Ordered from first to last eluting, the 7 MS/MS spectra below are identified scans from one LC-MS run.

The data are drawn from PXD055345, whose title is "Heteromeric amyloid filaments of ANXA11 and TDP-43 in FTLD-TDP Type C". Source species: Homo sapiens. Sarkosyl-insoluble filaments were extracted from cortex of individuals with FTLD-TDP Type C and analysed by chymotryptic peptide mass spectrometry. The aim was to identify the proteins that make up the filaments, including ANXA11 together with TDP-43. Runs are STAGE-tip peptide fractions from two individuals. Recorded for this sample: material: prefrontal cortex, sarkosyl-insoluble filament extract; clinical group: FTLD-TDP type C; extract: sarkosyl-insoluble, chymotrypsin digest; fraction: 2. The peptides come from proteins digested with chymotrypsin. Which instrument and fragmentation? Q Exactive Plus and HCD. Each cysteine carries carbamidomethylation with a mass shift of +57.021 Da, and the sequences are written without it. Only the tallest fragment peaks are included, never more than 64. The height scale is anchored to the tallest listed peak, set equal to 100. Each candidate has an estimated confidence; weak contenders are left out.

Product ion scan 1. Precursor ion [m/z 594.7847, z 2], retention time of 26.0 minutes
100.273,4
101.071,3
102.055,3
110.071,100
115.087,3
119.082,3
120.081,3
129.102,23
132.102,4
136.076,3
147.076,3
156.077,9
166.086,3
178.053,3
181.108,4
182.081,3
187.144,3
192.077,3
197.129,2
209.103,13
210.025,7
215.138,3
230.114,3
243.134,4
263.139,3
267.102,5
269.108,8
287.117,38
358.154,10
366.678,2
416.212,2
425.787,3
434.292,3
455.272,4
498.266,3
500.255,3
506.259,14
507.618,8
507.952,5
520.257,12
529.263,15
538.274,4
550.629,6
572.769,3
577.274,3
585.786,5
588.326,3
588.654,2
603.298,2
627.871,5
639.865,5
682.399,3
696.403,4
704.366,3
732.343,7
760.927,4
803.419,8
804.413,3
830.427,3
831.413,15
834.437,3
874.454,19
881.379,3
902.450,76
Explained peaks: imm Q at 101.071, imm H at 110.071, int. AH-CO at 181.108, int. AH at 209.103, b2 at 230.114, y2-H2O at 269.108, y2 at 287.117, y3 at 358.154, b6(2+) at 366.678, b7(2+) at 416.212, b4 at 500.255, b9(2+) at 520.257, b6 at 732.343, a7 at 803.419, b7 at 831.413, a8 at 874.454, b8 at 902.450
Ranked matches:
1. TQNRMTVAHM	0.99
Modified residues: none
Intensity explained: 60%
Bond coverage: 6 of 9

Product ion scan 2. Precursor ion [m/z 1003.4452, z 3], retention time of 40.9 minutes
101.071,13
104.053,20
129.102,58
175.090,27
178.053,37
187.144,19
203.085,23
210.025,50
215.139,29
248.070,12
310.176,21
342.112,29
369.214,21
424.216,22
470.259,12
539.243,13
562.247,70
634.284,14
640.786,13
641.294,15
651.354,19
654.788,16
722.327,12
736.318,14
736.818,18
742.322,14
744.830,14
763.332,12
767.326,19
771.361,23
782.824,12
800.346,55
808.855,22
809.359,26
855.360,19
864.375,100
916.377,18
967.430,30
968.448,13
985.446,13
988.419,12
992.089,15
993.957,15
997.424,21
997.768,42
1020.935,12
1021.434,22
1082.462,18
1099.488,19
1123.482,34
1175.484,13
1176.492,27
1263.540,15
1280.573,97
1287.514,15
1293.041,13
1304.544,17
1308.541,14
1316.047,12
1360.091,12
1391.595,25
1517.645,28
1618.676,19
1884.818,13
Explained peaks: imm Q at 101.071, imm M at 104.053, a2 at 175.090, b2 at 203.085, y2 at 310.176, y3 at 424.216, y4 at 539.243, b10(2+) at 562.247, b6 at 634.284, y11(2+) at 640.786, b12(2+) at 654.788, b13(2+) at 736.318, b13(2+) isotope at 736.818, y6 at 767.326, b14(2+) at 800.346, b15-H2O(2+) at 855.360, b15(2+) at 864.375, y8 at 967.430, precursor-NH3(3+) at 997.424, b18(2+) at 1020.935, b18(2+) isotope at 1021.434, y9 at 1082.462, b10 at 1123.482, y11-NH3 at 1263.540, y11 at 1280.573, b12 at 1308.541, y12-NH3 at 1391.595, y16 at 1884.818
Ranked matches:
1. MASSKESRMN[Deamidated]GQYQQPTDSLNNDNKY selected as M+1	0.90
Modified residues: deamidation on N10
Intensity explained: 51%
Bond coverage: 13 of 25

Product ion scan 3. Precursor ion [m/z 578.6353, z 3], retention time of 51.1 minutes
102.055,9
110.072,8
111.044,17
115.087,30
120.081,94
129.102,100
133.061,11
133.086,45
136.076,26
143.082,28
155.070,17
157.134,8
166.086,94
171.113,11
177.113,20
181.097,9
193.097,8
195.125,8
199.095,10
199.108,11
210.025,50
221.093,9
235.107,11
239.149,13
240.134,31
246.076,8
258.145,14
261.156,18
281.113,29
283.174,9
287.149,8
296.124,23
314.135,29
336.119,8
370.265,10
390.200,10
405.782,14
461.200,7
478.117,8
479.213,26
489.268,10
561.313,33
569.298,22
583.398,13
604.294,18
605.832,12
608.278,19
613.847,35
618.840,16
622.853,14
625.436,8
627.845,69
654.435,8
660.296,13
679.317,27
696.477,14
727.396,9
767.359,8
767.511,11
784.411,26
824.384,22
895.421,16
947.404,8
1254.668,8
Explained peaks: imm E at 102.055, imm F at 120.081, y1 at 166.086, b2-H2O at 240.134, b2 at 258.145, y2 at 281.113, int. PTD-H2O at 296.124, int. PTD at 314.135, y4-H2O at 461.200, y4 at 479.213, b11-H2O(2+) at 569.298, b12-H2O(2+) at 618.840, b12(2+) at 627.845, b15(2+) at 784.411, b12 at 1254.668
Ranked matches:
1. KETVSQRPGATVPTDF selected as M+1	0.90
Modified residues: none
Intensity explained: 37%
Bond coverage: 4 of 15

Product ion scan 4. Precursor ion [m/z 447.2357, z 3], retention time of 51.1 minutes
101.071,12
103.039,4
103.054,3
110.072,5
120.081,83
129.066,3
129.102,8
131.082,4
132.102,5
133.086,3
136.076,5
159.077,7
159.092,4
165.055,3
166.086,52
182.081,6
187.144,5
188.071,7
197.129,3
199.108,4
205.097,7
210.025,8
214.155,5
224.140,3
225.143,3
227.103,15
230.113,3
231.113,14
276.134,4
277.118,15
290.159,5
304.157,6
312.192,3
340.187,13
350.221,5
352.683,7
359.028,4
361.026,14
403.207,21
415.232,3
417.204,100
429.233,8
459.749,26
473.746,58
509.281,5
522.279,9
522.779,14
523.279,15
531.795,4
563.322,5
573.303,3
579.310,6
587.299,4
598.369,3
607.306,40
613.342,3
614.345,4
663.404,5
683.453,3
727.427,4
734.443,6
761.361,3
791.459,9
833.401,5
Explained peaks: imm Q at 101.071, imm H at 110.072, imm F at 120.081, y1 at 166.086, int. PE-CO at 199.108, int. PE at 227.103, y2-H2O at 276.134, y2-NH3 at 277.118, b6(2+) at 304.157, int. PEI at 340.187, b7(2+) at 352.683, b8(2+) at 417.204, b9(2+) at 473.746, b10(2+) at 523.279, a6 at 579.310, b6 at 607.306, b8 at 833.401
Ranked matches:
1. AARNGHPEIVQF selected as M+1	0.99
Modified residues: none
Intensity explained: 61%
Bond coverage: 6 of 11

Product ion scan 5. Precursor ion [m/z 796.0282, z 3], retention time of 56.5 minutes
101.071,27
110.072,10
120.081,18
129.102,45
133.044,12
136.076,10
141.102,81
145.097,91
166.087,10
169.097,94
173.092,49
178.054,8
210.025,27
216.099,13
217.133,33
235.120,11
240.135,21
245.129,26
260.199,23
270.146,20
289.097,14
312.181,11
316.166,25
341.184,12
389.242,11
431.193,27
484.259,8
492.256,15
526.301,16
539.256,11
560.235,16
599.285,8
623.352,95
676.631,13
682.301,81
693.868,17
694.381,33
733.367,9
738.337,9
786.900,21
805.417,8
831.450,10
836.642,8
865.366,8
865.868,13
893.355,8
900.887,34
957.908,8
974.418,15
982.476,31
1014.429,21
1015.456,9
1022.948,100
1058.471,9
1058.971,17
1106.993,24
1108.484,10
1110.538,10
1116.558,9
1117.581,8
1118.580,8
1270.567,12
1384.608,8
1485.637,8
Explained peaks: imm Q at 101.071, imm H at 110.072, imm F at 120.081, imm C(cam) at 133.044, int. AP-CO at 141.102, a2 at 145.097, int. AP at 169.097, b2 at 173.092, int. TN at 216.099, int. PF-CO at 217.133, int. PH at 235.120, int. APA at 240.135, int. PF at 245.129, y2 at 260.199, b3 at 270.146, int. CQ at 289.097, y5(2+) at 312.181, int. APF at 316.166, b4 at 341.184, y3 at 389.242, int. PFAD at 431.193, int. PAPFA at 484.259, int. PHEK at 492.256, y4 at 526.301, int. PFADE at 560.235, int. PAPFAD at 599.285, y5 at 623.352, y6 at 694.381, y7-NH3 at 805.417, y14(2+) at 865.366, y14(2+) isotope at 865.868, y15(2+) at 900.887, y16(2+) at 974.418, y8 at 982.476, y17-NH3(2+) at 1014.429, y17(2+) at 1022.948, y18(2+) at 1058.471, y18(2+) isotope at 1058.971, y19(2+) at 1106.993, y9 at 1110.538, y10 at 1270.567, y11 at 1384.608, y12 at 1485.637
Ranked matches:
1. TAPAPFADETNCQCQAPHEKL selected as M+1	0.99
Modified residues: only the fixed ones
Intensity explained: 77%
Bond coverage: 16 of 20

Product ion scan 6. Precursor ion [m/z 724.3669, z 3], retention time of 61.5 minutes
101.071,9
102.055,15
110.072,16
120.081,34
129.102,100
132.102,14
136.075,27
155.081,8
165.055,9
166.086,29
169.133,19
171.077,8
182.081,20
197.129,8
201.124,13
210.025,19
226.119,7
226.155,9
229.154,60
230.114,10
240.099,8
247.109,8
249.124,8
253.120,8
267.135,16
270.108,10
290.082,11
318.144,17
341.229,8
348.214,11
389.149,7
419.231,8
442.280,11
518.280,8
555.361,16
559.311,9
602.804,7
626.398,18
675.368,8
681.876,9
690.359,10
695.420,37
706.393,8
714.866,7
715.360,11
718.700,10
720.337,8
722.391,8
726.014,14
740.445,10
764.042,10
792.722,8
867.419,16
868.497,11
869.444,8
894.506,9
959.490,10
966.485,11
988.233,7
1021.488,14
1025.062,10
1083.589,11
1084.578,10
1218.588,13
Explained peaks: imm E at 102.055, imm F at 120.081, b2(2+) at 129.102, y1 at 166.086, y2 at 253.120, b11(2+) at 602.804, y12(2+) at 720.337, y7 at 867.419, b17(2+) at 959.490, y8 at 966.485, y18(2+) at 1021.488
Ranked matches:
1. KKSAKGMTENEVEDRLTSF selected as M+1	0.90
Modified residues: none
Intensity explained: 28%
Bond coverage: 7 of 18

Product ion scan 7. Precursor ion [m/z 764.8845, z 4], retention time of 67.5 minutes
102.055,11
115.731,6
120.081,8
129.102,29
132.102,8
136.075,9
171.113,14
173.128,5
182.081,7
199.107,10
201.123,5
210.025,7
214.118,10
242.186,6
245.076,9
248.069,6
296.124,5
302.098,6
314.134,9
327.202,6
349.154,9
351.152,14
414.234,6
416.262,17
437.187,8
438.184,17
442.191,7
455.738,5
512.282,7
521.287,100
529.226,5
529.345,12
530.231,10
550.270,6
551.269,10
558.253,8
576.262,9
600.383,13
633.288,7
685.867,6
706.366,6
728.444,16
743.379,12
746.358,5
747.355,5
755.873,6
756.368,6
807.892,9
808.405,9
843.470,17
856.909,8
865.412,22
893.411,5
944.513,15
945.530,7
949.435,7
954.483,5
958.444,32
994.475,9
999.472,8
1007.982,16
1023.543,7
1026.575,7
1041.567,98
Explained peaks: imm E at 102.055, y1 at 132.102, y2-H2O at 171.113, int. SI-CO at 173.128, int. PT at 199.107, int. SI at 201.123, int. VN at 214.118, b2 at 242.186, int. DE at 245.076, int. PTD-H2O at 296.124, int. ADD at 302.098, int. PTD at 314.134, y4 at 416.262, int. PTDQ at 442.191, y10-H2O(2+) at 512.282, y10(2+) at 521.287, y5 at 529.345, y6 at 600.383, b13(2+) at 685.867, y7 at 728.444, b14(2+) at 743.379, b15(2+) at 807.892, y8 at 843.470, b16-NH3(2+) at 856.909, b16(2+) at 865.412, y9 at 944.513, b18-H2O(2+) at 949.435, b18(2+) at 958.444, b19-NH3(2+) at 999.472, b19(2+) at 1007.982, y10 at 1041.567
Ranked matches:
1. IKQVNKSIDGTADDEDEGVPTDQAIRAGL selected as M+1	0.98
Modified residues: none
Intensity explained: 66%
Bond coverage: 14 of 28